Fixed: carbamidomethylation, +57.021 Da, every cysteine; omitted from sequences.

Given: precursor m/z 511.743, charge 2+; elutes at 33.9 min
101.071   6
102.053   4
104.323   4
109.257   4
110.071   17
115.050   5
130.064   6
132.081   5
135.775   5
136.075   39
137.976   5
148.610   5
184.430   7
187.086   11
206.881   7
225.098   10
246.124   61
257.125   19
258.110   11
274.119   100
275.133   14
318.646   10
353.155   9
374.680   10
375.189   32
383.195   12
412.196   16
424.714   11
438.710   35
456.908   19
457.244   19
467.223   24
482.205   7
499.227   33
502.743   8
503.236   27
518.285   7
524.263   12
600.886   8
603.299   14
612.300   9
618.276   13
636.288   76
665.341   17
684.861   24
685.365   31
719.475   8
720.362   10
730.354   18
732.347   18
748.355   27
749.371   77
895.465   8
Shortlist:
1. SWIHSHQGA | 99%
PTMs: none
Calculated monoisotopic mass: 1021.4730 Da
Explained intensity: 69%
Cleavages seen: 7 of 8
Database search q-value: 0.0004
Taxon: Ferrimicrobium acidiphilum
Measured neutral mass: 1021.471 Da
Residues whose order the peaks leave open: S1-W2
Interpreted peaks: y3 = 275.133 | y4 = 412.196 | y5 = 499.227 | y6 = 636.288 | y6²⁺ = 318.646 | y7 = 749.371 | y7²⁺ = 375.189 | b2 = 274.119 | b4 = 524.263 | b6 = 748.355 | b6²⁺ = 374.680 | b7²⁺ = 438.710 | b8²⁺ = 467.223 | y3-H2O = 257.125 | y3-NH3 = 258.110 | y5-NH3 = 482.205 | y6-H2O = 618.276 | y7-NH3 = 732.347 | a2 = 246.124 | a6 = 720.362 | precursor-H2O²⁺ = 502.743 | precursor-NH3²⁺ = 503.236 | HS internal = 225.098 | SHQ internal = 353.155 | imm. Q = 101.071 | imm. H = 110.071

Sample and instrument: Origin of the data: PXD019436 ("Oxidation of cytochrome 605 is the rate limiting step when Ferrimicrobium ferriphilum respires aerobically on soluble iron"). Sample from Ferrimicrobium acidiphilum DSM 19497. The sample: strain: DSM 19497; material: cells. Protease for the digest: trypsin. Instrument: Orbitrap Fusion; fragmentation: HCD.